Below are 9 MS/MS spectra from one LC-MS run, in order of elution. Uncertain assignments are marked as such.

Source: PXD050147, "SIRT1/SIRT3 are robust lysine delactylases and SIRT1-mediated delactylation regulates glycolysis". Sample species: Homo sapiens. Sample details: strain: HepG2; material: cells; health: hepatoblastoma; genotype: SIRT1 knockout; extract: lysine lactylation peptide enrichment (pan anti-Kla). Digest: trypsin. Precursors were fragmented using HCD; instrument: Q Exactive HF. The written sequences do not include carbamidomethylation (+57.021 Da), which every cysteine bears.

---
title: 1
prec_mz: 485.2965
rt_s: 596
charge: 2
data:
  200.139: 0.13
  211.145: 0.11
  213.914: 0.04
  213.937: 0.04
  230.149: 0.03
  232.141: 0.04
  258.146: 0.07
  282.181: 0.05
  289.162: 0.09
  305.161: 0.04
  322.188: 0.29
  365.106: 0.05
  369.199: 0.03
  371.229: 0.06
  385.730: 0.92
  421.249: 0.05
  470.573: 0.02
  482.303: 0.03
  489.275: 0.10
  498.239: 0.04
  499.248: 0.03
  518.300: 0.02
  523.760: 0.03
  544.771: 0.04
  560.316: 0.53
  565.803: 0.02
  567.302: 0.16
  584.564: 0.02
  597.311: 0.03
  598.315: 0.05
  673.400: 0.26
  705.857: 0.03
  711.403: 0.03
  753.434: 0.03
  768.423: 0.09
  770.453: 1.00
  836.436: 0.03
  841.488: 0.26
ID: KAPLAK[+72.0211]GGR
Confidence: favoured, 75%
Next best: something else (outside chance, 25%)
Neutral mass: 968.578 Da
Fragment matches:
y7 770.453
y7(2+) 385.730
y5 560.316
y6 673.400
y8 841.488
b2 200.139
int(PL) 211.145
y4 489.275
y3 289.162
int(K[+72.0211]G) 258.146
int(APL) 282.181
y8(2+) 421.249
y2 232.141
y7-NH3 753.434
int(K[+72.0211]G-CO) 230.149

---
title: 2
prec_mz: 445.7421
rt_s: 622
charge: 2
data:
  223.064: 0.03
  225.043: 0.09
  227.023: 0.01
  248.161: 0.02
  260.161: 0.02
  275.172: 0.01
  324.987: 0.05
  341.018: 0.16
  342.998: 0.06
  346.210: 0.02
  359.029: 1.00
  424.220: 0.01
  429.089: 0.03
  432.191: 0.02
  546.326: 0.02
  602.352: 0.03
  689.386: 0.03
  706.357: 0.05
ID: AICK[+72.0211]AAGK
Confidence: uncertain, 40%
Next best: something else (uncertain, 60%)
Neutral mass: 889.470 Da
Fragment matches:
y6 706.357
y4 346.210
y5 546.326
y3 275.172

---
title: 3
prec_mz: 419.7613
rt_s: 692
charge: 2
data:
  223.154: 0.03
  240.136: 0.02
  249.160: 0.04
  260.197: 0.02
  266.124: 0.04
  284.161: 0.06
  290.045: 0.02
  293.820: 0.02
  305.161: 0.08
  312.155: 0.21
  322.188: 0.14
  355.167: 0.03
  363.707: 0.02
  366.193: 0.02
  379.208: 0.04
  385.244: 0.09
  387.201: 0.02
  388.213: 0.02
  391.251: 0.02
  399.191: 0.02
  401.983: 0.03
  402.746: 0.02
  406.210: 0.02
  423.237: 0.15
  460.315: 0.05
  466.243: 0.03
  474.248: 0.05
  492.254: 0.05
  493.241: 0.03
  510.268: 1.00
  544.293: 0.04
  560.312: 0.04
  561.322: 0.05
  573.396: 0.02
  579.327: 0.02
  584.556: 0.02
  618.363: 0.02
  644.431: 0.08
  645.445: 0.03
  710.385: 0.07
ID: GHAIK[+72.0211]IK
Confidence: uncertain, 40%
Next best: something else (uncertain, 60%)
Neutral mass: 837.508 Da
Fragment matches:
y5 644.431
y3 460.315
b3 266.124
b4 379.208
y4 573.396
y6(2+) 391.251
b5 579.327
y2 260.197

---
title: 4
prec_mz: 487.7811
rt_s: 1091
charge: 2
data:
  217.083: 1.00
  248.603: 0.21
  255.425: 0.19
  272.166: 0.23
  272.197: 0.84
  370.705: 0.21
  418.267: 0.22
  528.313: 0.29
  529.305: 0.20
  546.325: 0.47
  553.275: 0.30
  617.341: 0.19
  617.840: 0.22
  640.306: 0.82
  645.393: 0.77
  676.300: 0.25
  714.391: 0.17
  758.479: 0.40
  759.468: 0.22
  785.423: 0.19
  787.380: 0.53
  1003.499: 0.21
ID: SELVQK[+72.0211]AK
Confidence: favoured, 70%
Next best: SELVQKAK[+72.0211] (outside chance, 5%); something else (outside chance, 25%)
Neutral mass: 973.548 Da
Fragment matches (best match):
b2 217.083
y5 645.393
y4 546.325
y6 758.479
y4-H2O 528.313
y3 418.267

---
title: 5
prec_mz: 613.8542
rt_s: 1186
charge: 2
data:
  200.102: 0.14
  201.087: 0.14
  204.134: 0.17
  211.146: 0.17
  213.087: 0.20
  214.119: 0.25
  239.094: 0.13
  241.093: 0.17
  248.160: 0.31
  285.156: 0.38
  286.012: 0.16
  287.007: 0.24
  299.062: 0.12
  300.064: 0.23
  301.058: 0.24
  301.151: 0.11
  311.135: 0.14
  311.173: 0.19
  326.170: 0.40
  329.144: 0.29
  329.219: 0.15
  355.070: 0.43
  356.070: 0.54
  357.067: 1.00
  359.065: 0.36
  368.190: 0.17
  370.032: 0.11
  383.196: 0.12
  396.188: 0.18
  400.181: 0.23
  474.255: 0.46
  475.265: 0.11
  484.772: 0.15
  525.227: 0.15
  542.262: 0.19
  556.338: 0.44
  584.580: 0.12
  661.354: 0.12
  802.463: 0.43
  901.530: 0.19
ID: DPLVK[+72.0211]KPETK
Confidence: uncertain, 45%
Next best: DPLVKK[+72.0211]PETK (uncertain, 45%)
Neutral mass: 1225.694 Da
Fragment matches (best match):
y4 474.255
y9(2+) 556.338
y6 802.463
b3 326.170
y2 248.160
b2 213.087
y7 901.530

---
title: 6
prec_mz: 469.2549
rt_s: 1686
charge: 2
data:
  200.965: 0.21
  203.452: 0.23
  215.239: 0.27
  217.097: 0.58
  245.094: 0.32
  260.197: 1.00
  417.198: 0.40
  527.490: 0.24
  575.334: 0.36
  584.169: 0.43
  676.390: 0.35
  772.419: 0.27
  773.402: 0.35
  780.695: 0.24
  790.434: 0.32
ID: FNTK[+72.0211]DLK
Confidence: probable, 90%
Next best: none found
Elemental formula: C42H68N10O14; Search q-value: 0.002; Neutral mass: 936.495 Da
Fragment matches:
y2 260.197
int(TK[+72.0211]D) 417.198
y4 575.334
y6-NH3 773.402
y5 676.390
b2-NH3 245.094
y6 790.434
y6-H2O 772.419

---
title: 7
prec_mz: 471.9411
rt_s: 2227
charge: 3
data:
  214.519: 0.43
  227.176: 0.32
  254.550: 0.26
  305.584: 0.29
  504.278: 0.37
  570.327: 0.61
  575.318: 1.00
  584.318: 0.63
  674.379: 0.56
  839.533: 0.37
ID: KAEAAVVAVAEK[+72.0211]R
Confidence: uncertain, 40%
Next best: something else (uncertain, 60%)
Neutral mass: 1412.801 Da
Fragment matches:
y4 575.318
b6 570.327
y5 674.379
y3 504.278

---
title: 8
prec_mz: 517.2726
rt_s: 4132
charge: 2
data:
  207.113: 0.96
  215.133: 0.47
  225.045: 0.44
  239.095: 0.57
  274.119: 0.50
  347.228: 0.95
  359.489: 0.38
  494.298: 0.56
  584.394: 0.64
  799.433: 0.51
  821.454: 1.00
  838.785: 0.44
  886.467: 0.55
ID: FSGFTFK[+72.0211]K
Confidence: favoured, 80%
Next best: FSGFTFKK[+72.0211] (outside chance, 5%)
Neutral mass: 1032.531 Da
Fragment matches (best match):
a2 207.113
y2 347.228
y3 494.298
y7 886.467
y6 799.433
b3-H2O 274.119

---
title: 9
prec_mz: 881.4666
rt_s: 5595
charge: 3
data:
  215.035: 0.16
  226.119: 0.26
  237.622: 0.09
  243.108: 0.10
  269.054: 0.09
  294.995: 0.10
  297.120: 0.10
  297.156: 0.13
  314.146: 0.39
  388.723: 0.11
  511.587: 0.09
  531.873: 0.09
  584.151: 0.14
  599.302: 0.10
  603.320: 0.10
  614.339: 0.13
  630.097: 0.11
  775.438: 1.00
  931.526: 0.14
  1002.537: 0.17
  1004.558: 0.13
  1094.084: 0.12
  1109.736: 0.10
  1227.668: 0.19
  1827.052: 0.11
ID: ANQISPSNSSLK[+72.0211]NPQAGVPPFSSLK with an M+2 precursor
Confidence: uncertain, 40%
Next best: something else (uncertain, 60%)
Neutral mass: 2641.378 Da (M+2 peak)
Fragment matches:
y7 775.438
b3 314.146
int(PQ) 226.119
y12 1227.668
y9 931.526
int(PQA) 297.156
y12(2+) 614.339
int(NQ) 243.108
b3-NH3 297.120